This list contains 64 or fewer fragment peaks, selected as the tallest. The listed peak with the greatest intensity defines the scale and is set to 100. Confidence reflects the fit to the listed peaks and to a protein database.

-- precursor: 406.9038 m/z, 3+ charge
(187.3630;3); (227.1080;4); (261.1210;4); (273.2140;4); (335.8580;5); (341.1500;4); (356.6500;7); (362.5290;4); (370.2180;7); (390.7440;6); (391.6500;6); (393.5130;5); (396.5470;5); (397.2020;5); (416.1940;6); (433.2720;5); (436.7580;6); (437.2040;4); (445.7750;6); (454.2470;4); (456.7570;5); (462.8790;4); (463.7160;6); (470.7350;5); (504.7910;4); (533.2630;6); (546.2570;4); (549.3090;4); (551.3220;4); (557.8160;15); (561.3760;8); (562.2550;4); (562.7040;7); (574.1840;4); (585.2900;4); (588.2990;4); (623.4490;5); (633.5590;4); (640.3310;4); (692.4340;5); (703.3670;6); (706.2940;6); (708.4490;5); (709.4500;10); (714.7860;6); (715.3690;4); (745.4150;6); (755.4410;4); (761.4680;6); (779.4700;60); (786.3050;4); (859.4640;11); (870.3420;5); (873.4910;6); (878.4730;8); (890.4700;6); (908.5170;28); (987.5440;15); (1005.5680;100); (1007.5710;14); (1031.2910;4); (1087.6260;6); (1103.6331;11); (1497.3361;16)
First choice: NVPEAFKGTKK
How sure: fairly confident, 90%
Modified residues: none | From protein: WW domain-binding protein 2 (WBP2, Q969T9) | Residues: 37-47 | Observed mass: 1217.690 Da | Stretches of unproven order: N1-V2, G8-K11
Marked peaks: 433.2720 [y4]; 561.3760 [y5]; 708.4490 [y6]; 761.4680 [y7-H2O]; 779.4700 [y7]; 908.5170 [y8]; 987.5440 [y9-H2O]; 1005.5680 [y9]; 1087.6260 [y10-NH3]

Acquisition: Derived from Homo sapiens. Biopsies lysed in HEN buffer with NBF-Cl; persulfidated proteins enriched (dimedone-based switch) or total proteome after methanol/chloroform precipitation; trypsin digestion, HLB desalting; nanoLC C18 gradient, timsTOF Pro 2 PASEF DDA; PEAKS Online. Peptides were produced with trypsin as the protease. Acquired on timsTOF Pro 2.